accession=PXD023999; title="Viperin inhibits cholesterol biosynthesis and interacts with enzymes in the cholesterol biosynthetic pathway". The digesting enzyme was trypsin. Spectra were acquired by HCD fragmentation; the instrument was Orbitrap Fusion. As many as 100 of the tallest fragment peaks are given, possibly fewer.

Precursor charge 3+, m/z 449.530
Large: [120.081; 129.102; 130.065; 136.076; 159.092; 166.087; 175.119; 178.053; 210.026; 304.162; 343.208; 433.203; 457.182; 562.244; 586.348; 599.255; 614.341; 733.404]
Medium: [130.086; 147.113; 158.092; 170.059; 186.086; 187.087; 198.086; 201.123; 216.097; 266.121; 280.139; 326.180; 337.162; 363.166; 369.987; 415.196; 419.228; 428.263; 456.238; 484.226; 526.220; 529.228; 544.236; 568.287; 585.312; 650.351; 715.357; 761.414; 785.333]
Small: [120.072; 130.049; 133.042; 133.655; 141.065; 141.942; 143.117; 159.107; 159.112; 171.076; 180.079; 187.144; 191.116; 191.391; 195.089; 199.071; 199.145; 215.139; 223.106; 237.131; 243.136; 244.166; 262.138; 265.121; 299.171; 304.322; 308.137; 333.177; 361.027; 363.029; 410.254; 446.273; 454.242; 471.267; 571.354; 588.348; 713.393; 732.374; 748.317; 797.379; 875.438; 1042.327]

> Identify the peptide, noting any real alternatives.
AAHGFDWEEER, secure

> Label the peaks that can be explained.
175.119 [y1 +R], 304.162 [y2 +E], 433.203 [y3 +E], 562.244 [y4 +E], 748.317 [y5 +W], 280.139 [b3 +AAH], 337.162 [b4 +G], 484.226 [b5 +F], 599.255 [b6 +D], 785.333 [b7 +W], 158.092 [y1-NH3], 415.196 [y3-H2O], 544.236 [y4-H2O], 266.121 [AHG internal], 457.182 [HGFD internal], 120.081 [Imm-F], 159.092 [Imm-W]

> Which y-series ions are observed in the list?
y1, y2, y3, y4 and y5.

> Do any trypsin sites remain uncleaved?
Zero missed sites.

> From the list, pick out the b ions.
b3, b4, b5, b6 and b7.